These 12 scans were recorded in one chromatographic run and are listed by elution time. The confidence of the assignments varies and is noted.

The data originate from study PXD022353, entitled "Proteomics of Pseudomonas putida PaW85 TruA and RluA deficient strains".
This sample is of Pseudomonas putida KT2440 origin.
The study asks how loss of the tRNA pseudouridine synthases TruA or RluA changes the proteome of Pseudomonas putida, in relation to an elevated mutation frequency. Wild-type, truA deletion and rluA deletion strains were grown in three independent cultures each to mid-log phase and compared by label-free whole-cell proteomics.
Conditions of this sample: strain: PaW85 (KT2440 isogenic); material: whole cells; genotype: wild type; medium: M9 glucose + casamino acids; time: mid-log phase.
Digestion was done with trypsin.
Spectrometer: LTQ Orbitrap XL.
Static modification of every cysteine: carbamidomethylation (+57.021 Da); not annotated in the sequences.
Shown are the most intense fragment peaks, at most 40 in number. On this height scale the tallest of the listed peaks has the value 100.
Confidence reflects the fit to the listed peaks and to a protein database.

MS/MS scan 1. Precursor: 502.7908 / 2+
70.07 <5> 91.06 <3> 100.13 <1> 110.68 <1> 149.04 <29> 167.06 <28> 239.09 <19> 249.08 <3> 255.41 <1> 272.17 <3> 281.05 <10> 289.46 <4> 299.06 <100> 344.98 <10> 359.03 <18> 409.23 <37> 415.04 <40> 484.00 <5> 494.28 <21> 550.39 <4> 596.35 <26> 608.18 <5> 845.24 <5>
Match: RVPKDHPR
How sure: good
Other candidates: -
Precursor mass error: -0.5 ppm
Peaks accounted for: 70.07 is Imm-P; 272.17 is y2+; 409.23 is y3+; 494.28 is prec-NH3++; 596.35 is b5+

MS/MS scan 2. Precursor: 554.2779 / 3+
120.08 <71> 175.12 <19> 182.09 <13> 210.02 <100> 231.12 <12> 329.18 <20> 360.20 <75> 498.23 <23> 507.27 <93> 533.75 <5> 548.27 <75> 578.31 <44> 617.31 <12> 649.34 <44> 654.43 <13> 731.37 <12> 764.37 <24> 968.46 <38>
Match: QALDKHGFDAAFGGAR
How sure: firm
Other candidates: -
Precursor mass error: +0.1 ppm
Peaks accounted for: 120.08 is Imm-F; 175.12 is y1+; 182.09 is b2-H2O+; 360.20 is y4+; 498.23 is b9-NH3++; 507.27 is y5+; 533.75 is b10-NH3++; 548.27 is prec-H2O+++; 578.31 is y6+; 617.31 is y12++; 649.34 is y7+; 731.37 is y14++; 764.37 is y8+; 968.46 is y10+

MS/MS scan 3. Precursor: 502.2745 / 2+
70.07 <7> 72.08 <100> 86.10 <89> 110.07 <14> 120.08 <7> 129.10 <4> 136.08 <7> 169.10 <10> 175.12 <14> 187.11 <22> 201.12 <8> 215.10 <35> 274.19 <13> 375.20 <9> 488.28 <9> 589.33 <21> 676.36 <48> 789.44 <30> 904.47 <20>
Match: VDLSTLAER
How sure: firm
Other candidates: -
Precursor mass error: -0.1 ppm
Peaks accounted for: 72.08 is Imm-V; 86.10 is Imm-L/I; 175.12 is y1+; 187.11 is a2+; 201.12 is internal-LS; 215.10 is b2+; 375.20 is y3+; 488.28 is y4+; 589.33 is y5+; 676.36 is y6+; 789.44 is y7+; 904.47 is y8+

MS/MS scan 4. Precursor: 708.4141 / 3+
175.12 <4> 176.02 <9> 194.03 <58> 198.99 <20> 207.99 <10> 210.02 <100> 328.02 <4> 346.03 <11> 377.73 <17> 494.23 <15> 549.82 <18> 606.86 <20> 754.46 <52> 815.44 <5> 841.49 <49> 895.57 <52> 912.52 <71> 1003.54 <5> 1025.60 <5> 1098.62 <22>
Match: ARKEVIVSSGAIASPQLLQR
How sure: good
Other candidates: -
Precursor mass error: -0.8 ppm
Peaks accounted for: 175.12 is y1+; 377.73 is y6++; 549.82 is b11++; 754.46 is y6+; 841.49 is y7+; 912.52 is y8+; 1025.60 is y9+; 1098.62 is b11+

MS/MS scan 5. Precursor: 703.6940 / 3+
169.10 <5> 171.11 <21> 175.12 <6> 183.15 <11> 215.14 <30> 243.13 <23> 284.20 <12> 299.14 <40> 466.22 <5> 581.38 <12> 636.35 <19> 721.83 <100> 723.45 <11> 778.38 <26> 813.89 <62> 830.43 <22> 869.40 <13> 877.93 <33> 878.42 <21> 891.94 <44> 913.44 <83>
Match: VAIAQALPEAVDNGQGDRER
How sure: good
Other candidates: -
Precursor mass error: -0.4 ppm
Peaks accounted for: 171.11 is b2+; 175.12 is y1+; 284.20 is b3+; 466.22 is y8++; 721.83 is y13++; 778.38 is y14++; 813.89 is y15++; 869.40 is y16-NH3++; 877.93 is y16++; 913.44 is y17++

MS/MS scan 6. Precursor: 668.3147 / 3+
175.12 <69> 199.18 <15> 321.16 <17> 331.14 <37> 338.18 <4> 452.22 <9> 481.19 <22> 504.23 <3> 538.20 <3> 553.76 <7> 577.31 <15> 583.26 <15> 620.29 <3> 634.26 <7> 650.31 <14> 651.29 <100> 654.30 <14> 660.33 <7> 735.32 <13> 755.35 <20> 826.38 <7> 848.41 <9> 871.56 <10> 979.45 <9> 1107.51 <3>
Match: VPAEHAASLDDAATAMGGYR
How sure: good
Other candidates: -
Precursor mass error: +0.4 ppm
Peaks accounted for: 175.12 is y1+; 321.16 is y2-NH3+; 338.18 is y2+; 452.22 is y4+; 553.76 is b11++; 583.26 is y5+; 654.30 is y6+; 755.35 is y7+; 826.38 is y8+

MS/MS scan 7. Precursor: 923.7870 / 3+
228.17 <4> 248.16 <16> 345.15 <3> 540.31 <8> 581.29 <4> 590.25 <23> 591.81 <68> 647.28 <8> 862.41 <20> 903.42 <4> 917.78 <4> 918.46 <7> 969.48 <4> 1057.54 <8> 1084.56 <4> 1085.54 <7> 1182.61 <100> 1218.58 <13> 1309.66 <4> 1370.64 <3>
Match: AICEETKASIDIEDDGSIKIFGETK
How sure: good
Other candidates: -
Precursor mass error: -1.2 ppm
Peaks accounted for: 248.16 is y2+; 345.15 is b3+; 540.31 is y10++; 581.29 is y5+; 862.41 is y23+++; 903.42 is b8+; 917.78 is prec-H2O+++; 969.48 is y18++; 1085.54 is b10-H2O+; 1218.58 is b11+; 1309.66 is y12+

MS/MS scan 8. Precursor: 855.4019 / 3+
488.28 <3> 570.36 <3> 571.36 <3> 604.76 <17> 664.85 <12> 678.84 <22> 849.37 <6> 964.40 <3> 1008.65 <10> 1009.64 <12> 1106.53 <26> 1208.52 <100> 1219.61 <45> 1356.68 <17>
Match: VREIGVYCELHPFDMDDEAIR
How sure: good
Other candidates: -
Precursor mass error: +0.1 ppm
Peaks accounted for: 488.28 is y4+; 604.76 is y10++; 678.84 is b11++; 849.37 is y7+; 964.40 is y8+; 1106.53 is b9+; 1208.52 is y10+; 1219.61 is b10+; 1356.68 is b11+

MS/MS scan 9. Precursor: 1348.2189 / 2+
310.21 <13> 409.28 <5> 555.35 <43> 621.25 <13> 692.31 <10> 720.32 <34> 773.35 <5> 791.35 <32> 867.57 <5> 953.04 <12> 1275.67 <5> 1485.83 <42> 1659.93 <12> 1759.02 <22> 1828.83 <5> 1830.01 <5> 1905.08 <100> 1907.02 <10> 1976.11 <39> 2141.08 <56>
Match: SEFEAGVAPESAATLRPDLAKPIVVGA
How sure: tentative
Other candidates: -
Peaks accounted for: 310.21 is internal-PIV; 409.28 is internal-PIVV; 555.35 is y6+; 621.25 is b6+; 720.32 is b7+; 773.35 is b8-H2O+; 791.35 is b8+; 867.57 is y9+; 953.04 is y19++; 1905.08 is y19+; 1976.11 is y20+; 2141.08 is b21+

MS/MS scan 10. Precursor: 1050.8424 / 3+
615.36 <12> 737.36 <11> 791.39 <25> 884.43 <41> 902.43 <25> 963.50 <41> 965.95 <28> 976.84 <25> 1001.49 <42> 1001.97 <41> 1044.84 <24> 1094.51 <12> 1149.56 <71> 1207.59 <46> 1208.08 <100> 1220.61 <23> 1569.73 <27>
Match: IGDLSNHPYREWIGEYAGEGYQGVAAAAR
How sure: good
Other candidates: -
Precursor mass error: +3.1 ppm
Peaks accounted for: 615.36 is y7+; 737.36 is b7+; 791.39 is b13++; 884.43 is b15++; 963.50 is y10+; 965.95 is b16++; 1001.49 is b17++; 1044.84 is prec-H2O+++; 1094.51 is b19++; 1149.56 is y12+; 1207.59 is y22++; 1220.61 is y13+; 1569.73 is y16+

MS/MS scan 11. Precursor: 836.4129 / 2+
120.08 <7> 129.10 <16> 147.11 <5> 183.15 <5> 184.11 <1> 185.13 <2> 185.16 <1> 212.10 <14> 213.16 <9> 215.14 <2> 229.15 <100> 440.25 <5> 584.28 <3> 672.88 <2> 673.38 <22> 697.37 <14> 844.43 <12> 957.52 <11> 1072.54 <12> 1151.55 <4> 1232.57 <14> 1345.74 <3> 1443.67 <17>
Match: FAVEHLFIDCPNPI
How sure: firm
Other candidates: -
Precursor mass error: -0.8 ppm
Peaks accounted for: 120.08 is Imm-F; 184.11 is internal-PN-CO; 212.10 is internal-PN; 229.15 is y2+; 440.25 is y4+; 584.28 is b5+; 697.37 is b6+; 844.43 is b7+; 957.52 is b8+; 1072.54 is b9+; 1232.57 is b10+; 1443.67 is b12+

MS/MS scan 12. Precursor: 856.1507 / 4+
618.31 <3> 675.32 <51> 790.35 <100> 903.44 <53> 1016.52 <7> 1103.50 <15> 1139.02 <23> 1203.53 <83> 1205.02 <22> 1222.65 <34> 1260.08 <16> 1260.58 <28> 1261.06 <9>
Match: FTEGAFKDWGYEVARDEFGAELLDGGPWMK
How sure: tentative
Other candidates: -
Peaks accounted for: 618.31 is y5+; 675.32 is y6+; 790.35 is y7+; 903.44 is y8+; 1016.52 is y9+; 1103.50 is b19++; 1139.02 is b20++; 1203.53 is b21++; 1260.08 is b22++; 1260.58 is b22++ isotope